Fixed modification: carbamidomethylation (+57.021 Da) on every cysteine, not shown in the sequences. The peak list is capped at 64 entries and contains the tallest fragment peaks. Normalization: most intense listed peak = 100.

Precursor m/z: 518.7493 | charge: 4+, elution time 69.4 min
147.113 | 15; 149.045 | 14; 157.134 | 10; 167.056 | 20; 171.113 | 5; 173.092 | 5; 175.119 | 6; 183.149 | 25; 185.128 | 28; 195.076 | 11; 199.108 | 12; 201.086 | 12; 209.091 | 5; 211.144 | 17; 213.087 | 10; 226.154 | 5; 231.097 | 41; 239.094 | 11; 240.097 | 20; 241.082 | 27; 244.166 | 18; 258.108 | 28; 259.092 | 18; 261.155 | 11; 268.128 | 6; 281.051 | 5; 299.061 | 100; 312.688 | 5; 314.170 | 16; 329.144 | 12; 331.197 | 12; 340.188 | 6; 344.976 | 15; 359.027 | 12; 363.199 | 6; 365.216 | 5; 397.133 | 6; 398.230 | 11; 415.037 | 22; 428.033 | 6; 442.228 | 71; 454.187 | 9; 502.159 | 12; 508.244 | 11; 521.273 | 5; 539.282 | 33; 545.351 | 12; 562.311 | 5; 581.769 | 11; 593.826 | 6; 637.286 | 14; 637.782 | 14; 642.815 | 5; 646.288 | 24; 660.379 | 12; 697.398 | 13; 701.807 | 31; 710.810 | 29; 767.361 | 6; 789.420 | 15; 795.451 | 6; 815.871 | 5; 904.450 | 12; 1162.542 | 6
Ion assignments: y1+ +K 147.113; y2+ +N 261.155; y4+ +RK 545.351; y5+ +D 660.379; y6+ +E 789.420; y7+ +D 904.450; y9+ +EE 1162.542; y9++ 581.769; y10++ +E 646.288; y11++ +E 710.810; y12++ +L 767.361; y13++ +P 815.871; b2+ +IA 185.128; b3+ +E 314.170; b4+ +Q 442.228; b5+ +P 539.282; y8-H2O++ 508.244; y10-H2O++ 637.286; y10-NH3++ 637.782; y11-H2O++ 701.807; b5-H2O+ 521.273; a2+ 157.134; internal AEQ 329.144; internal PLE 340.188
Potential peptides:
* IAEQPLEEEEDEDRKNK - near certain
PTMs: none | Elemental formula: C85H138N24O36 | Precursor error: -1.2 ppm | Explained intensity: 42% | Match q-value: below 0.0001

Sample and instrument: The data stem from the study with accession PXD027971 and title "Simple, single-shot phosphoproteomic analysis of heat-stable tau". The study covers Macaca mulatta and Rattus norvegicus. Conditions of this sample: material: dorsolateral prefrontal cortex; time: 28.6 years of age; age group: aged; extract: heat-stable fraction, TiO2 phosphopeptide enrichment. Proteolysis was carried out with trypsin. MS instrument: Q Exactive.